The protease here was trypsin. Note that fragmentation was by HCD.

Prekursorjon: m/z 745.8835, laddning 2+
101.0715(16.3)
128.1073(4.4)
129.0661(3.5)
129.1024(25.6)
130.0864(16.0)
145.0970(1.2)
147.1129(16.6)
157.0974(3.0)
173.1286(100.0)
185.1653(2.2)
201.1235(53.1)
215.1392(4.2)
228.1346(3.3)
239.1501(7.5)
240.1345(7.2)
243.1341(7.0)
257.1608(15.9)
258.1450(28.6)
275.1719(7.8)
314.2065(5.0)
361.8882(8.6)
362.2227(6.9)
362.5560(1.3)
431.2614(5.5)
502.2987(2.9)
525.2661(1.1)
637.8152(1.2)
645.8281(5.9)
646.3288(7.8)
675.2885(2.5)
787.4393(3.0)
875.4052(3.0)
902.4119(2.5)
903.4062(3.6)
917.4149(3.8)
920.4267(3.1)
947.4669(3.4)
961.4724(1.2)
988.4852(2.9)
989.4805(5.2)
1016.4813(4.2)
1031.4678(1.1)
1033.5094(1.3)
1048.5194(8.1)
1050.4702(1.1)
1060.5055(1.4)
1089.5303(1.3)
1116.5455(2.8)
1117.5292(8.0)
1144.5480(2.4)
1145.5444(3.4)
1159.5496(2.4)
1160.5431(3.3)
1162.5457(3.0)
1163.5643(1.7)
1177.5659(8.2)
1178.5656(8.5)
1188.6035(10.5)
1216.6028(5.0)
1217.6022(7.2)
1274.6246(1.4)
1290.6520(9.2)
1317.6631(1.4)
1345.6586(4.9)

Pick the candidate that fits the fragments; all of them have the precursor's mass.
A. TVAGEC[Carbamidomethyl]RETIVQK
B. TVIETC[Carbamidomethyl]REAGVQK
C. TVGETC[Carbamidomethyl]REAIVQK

Best fit: B

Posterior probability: 99%
Peak assignments: a2 = 173.1286, b2 = 201.1235, y2-NH3 = 258.1450, y1-H2O = 129.1024, y1 = 147.1129, imm. Q = 101.0715, y1-NH3 = 130.0864, y2-H2O = 257.1608, a11 = 1188.6035, y11 = 1290.6520, y10 13C = 1178.5656, y10 = 1177.5659, y9 = 1048.5194, b10 = 1117.5292, y2 = 275.1719, y11^2+ 13C = 646.3288, b11 13C = 1217.6022, IE internal = 243.1341, y11^2+ = 645.8281, y4 = 431.2614, b8 = 989.4805, b11 = 1216.6028, b3 = 314.2065, IE-CO internal = 215.1392, AG internal = 129.0661, y8 = 947.4669, y10-NH3 = 1160.5431, VQ internal = 228.1346, GV internal = 157.0974, y7 = 787.4393, y5 = 502.2987, y10-H2O = 1159.5496, b9 = 1060.5055, a10 = 1089.5303, a8 = 961.4724